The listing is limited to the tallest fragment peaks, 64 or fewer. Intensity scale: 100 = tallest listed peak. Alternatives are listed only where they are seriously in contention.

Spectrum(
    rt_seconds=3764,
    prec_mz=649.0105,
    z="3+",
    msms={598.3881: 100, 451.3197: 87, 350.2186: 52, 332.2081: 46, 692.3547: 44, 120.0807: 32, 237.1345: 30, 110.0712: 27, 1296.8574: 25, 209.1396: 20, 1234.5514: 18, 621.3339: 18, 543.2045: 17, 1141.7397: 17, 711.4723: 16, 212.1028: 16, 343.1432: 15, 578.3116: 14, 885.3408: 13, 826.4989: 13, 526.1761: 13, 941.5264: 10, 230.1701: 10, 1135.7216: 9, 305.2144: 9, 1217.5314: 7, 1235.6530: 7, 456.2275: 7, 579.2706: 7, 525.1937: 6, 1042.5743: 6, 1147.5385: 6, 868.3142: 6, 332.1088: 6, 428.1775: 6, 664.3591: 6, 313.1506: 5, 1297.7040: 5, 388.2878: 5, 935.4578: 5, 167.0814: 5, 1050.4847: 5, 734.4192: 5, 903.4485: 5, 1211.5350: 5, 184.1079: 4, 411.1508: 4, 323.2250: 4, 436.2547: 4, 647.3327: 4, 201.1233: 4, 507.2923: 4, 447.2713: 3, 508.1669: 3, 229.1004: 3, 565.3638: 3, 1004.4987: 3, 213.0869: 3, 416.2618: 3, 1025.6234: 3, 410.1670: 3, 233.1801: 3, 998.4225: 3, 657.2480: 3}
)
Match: HVIPMNPNTDDLFK(tmtpro) 0.99
Modified residues: a TMTpro tag on K14 | Elemental formula: C81[13C]7H138N20[15N]2O25S | Theoretical neutral mass: 1944.0100 Da | Mass error: -0.2 ppm | Explained intensity: 75% | Cleavages seen: 11 of 13 | Source protein: Plastin-3 (Pls3, Q63598) | Taxon: Rattus norvegicus | Observed mass: 1944.010 Da
Peak assignments:
H immonium 110.07
F immonium 120.08
NP-CO internal 184.11
a2 209.14
NP internal 212.10
PM internal 229.10
b2 237.13
tag ion 305.21
PNT internal 313.15
TDD internal 332.11
b3-H2O 332.21
PMN internal 343.14
b3 350.22
PNTD internal 428.18
b4 447.27
y1 451.32
IPMN internal 456.23
PNTDD internal 543.20
b5 578.31
y2 598.39
a6 664.36
b6 692.35
y3 711.47
y4 826.50
b8 903.45
y5 941.53
b9 1004.50
y6 1042.57
b11-NH3 1217.53
b11 1234.55
y8-H2O 1235.65

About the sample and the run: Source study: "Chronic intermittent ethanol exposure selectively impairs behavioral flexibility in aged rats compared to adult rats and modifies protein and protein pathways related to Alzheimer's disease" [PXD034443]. The analysed material came from Rattus norvegicus. The sample: material: hippocampus; time: young adult (8 weeks old at start); tmt mix: ethanol gavage and water gavage rats; fraction: 21. Peptides were produced with trypsin as the protease. Instrument | Q Exactive HF.